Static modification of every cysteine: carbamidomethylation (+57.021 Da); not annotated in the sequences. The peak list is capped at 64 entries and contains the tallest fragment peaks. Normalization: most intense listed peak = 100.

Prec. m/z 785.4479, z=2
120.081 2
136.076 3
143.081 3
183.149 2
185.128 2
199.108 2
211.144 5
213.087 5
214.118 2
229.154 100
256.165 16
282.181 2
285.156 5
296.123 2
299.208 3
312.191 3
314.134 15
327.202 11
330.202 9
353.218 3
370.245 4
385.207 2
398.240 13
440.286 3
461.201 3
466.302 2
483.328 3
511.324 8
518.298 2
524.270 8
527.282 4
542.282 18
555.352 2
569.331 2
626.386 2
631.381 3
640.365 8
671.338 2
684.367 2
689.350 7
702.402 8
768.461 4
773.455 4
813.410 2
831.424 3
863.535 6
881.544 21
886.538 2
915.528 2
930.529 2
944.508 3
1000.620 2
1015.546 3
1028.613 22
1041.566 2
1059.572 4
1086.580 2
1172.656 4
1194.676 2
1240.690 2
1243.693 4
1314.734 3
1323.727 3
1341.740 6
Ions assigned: y2 +PL at 229.15; y3 +T at 330.20; y5 +PD at 542.28; y6 +F at 689.35; y8 +KL at 930.53; y9 +E at 1059.57; y10 +L at 1172.66; y11 +A at 1243.69; y12 +A at 1314.73; b2 +AA at 143.08; b3 +L at 256.17; b4 +A at 327.20; b5 +A at 398.24; b6 +L at 511.32; b7 +E at 640.37; b8 +K at 768.46; b9 +L at 881.54; b10 +F at 1028.61; b12 +PD at 1240.69; b13 +T at 1341.74; y2-H2O at 211.14; y3-H2O at 312.19; y5-H2O at 524.27; y6-H2O at 671.34; y9-H2O at 1041.57; b9-H2O at 863.54; b13-H2O at 1323.73; a4 at 299.21; a5 at 370.25; a6 at 483.33; a10 at 1000.62; int(AL) at 185.13; int(TP) at 199.11; int(PD) at 213.09; int(PDT-H2O) at 296.12; int(PDT) at 314.13; int(AALE) at 385.21; int(FPDT) at 461.20; int(EKLF) at 518.30; imm(F) at 120.08
Candidate sequences:
#1 AALAALEKLFPDTPL: confident, 99%
Modified residues: none | Formula: C74H120N16O21 | Calculated monoisotopic mass: 1568.8814 Da | Intensity explained: 84% | Bond coverage: 11 of 14 | Measured neutral mass: 1568.881 Da | Stretches of unproven order: P11-D12, P14-L15

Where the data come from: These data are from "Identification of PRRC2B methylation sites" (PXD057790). Organism of origin: Homo sapiens. Sample conditions: strain: HEK 293T; extract: chymotrypsin digest. Digestion protease: chymotrypsin. Note that the data were acquired on Q Exactive with HCD fragmentation.